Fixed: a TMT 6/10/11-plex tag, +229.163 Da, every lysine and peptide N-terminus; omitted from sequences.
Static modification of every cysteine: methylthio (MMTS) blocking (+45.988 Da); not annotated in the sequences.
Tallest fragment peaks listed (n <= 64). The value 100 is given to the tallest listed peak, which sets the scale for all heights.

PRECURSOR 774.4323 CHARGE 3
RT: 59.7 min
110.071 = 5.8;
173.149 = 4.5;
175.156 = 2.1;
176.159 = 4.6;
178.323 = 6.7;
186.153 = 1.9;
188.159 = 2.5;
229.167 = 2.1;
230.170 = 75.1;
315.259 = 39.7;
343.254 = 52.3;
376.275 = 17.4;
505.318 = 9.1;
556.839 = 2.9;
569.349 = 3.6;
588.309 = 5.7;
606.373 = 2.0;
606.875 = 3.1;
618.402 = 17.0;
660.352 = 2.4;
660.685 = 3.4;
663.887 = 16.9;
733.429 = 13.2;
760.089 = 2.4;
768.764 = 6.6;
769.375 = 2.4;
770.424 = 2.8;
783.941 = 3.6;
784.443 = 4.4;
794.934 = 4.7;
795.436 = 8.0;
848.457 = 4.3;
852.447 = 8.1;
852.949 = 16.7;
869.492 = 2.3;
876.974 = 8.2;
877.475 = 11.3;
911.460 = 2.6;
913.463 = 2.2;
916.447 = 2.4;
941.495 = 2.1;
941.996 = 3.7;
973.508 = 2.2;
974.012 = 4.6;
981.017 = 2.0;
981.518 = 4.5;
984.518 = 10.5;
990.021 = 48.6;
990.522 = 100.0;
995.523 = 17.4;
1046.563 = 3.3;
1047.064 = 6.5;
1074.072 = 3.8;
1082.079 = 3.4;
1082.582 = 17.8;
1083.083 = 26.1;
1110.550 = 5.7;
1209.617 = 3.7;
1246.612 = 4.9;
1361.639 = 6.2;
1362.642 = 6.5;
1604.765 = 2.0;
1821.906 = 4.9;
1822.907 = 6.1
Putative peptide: IPEGEKVDFDDIQ(deam)K
Confidence in the match: secure
Monoisotopic mass: 2320.2771 Da | Mass error: -0.9 ppm | Protein: Troponin T, fast skeletal muscle (Tnnt3, Q9QZ47) | Position in protein: 62-75 | Observed mass: 2320.275 Da | Stretches of unproven order: G4-E5
Ions assigned: [(990.522, "y13++ isotope"), (230.170, "cleaved tag"), (343.254, "b1"), (990.021, "y13++"), (315.259, "a1"), (376.275, "y1"), (995.523, "y6"), (618.402, "y3"), (663.887, "b8++"), (733.429, "y4"), (877.475, "y11++ isotope"), (505.318, "y2"), (876.974, "y11++"), (852.447, "b11++"), (795.436, "b10++ isotope"), (768.764, "parent-NH3+++"), (1110.550, "y7"), (794.934, "b10++"), (974.012, "b13++ isotope"), (981.518, "y13-H2O++ isotope"), (784.443, "y9++ isotope"), (848.457, "y5"), (941.996, "y12++ isotope"), (1209.617, "y8"), (783.941, "y9++"), (569.349, "b3"), (660.685, "y13+++ isotope"), (556.839, "b6++"), (770.424, "internal PEGEK"), (660.352, "y13+++"), (869.492, "internal PEGEKV"), (973.508, "b13++"), (941.495, "y12++"), (981.017, "y13-H2O++"), (606.373, "b7++")]

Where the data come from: This sample is of Mus musculus origin. The study asks how the natural compound Corylin delays aging in mice, using proteome, phosphoproteome and lysine acetylome profiling of quadriceps, kidney and liver from male and female mice. Young, aged, and aged Corylin-treated mice are compared, with samples multiplexed by TMT 10-plex labeling alongside a pooled reference channel. These runs are the phosphoproteome part. Sample details: strain: C57BL/6J; material: quadriceps muscle; extract: TiO2 phosphopeptide enrichment (acetyl-lysine flow-through); sex: female; mixed groups: young, aged, aged + Corylin, pooled reference. The digest was prepared with trypsin. Instrument used: Orbitrap Fusion Lumos.